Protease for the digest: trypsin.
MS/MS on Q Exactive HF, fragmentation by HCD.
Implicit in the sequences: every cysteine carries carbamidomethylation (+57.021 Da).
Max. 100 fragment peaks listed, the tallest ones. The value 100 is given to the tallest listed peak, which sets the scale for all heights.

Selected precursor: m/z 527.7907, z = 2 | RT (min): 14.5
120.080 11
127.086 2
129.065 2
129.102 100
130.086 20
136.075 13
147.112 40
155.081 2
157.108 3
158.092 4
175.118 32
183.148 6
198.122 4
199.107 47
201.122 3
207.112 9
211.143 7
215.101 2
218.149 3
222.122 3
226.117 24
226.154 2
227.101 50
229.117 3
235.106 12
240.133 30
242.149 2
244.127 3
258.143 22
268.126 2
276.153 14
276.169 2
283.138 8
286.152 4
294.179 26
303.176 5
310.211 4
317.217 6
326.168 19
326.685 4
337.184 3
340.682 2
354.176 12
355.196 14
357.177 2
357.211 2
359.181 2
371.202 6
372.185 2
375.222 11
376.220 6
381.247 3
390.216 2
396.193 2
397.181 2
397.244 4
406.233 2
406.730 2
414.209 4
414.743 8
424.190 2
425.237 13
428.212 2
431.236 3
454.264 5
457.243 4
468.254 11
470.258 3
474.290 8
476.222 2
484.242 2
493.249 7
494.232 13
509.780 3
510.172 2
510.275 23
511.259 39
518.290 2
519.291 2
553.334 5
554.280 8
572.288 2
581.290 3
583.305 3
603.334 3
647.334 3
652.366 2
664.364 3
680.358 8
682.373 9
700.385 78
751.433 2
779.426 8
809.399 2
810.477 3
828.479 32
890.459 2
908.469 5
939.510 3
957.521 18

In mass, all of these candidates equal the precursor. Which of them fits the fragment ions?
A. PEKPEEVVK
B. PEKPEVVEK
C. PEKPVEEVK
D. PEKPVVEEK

B: PEKPEVVEK. How many b and y ions match? 12 for A, 17 for B, 13 for C and 12 for D.

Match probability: 0.99
Identified fragments:
y1-H2O: 129.102
y6: 700.385
b2: 227.101
a2: 199.107
y1: 147.112
y7: 828.479
y2-H2O: 258.143
y1-NH3: 130.086
internal PEV: 326.168
y8: 957.521
y2: 276.153
b3: 355.196
internal PEVV: 425.237
y3: 375.222
y6-H2O: 682.373
y4: 474.290
y7^2+: 414.743
internal PEVVE: 554.280
b6: 680.358
b7: 779.426
internal KPEV: 454.264
b8: 908.469
internal EV: 229.117
y8-H2O^2+: 470.258
y5: 603.334
y8-H2O: 939.510
internal EV-CO: 201.122
b3-H2O: 337.184
b5: 581.290
b6^2+: 340.682
y7-NH3^2+: 406.233
b8-H2O: 890.459
y3-H2O: 357.211
a6: 652.366
internal KP: 226.154
b7^2+: 390.216
a7: 751.433